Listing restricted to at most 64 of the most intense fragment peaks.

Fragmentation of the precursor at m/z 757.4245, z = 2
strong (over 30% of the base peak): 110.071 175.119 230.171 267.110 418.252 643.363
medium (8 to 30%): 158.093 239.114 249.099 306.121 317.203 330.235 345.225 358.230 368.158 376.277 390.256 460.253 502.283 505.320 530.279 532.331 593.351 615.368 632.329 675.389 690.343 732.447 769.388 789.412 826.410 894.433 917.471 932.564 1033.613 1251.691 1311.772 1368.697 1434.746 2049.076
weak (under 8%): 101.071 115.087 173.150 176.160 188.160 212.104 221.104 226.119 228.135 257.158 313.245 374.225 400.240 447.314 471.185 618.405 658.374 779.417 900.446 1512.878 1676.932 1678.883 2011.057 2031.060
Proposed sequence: HETLTSLNLEK[TMT6plex]
Reliability: 0.99
Chemical formula: C63[13C]4H113N16[15N]O22; Precursor error: -0.4 ppm; Bond coverage: 8 of 10; Neutral mass: 1512.834 Da; Order taken from the database: H1-E2, S6-L7
Explained peaks: y1 (376.28) | y2 (505.32) | y3 (618.41) | y4 (732.45) | y6 (932.56) | y7 (1033.61) | b2 (267.11) | b3 (368.16) | y9-H2O²⁺ (615.37) | b2-H2O (249.10) | a2 (239.11) | H immonium (110.07) | tag ion (230.17)

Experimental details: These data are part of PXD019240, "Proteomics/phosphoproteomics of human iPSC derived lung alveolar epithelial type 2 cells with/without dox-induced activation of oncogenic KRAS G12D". Organism(s): Homo sapiens. Sample details: strain: iPSC line with NKX2-1 GFP and SFTPC tdTomato reporters; material: iPSC-derived alveolar epithelial type 2 cells; genotype: doxycycline-inducible KRAS G12D in AAVS1; extract: whole proteome; tmt mix: doxycycline vs vehicle. The sample was digested using trypsin. MS/MS acquired on Q Exactive HF-X. Fragment peaks have been charge-reduced to 1+ wherever their charge could be determined.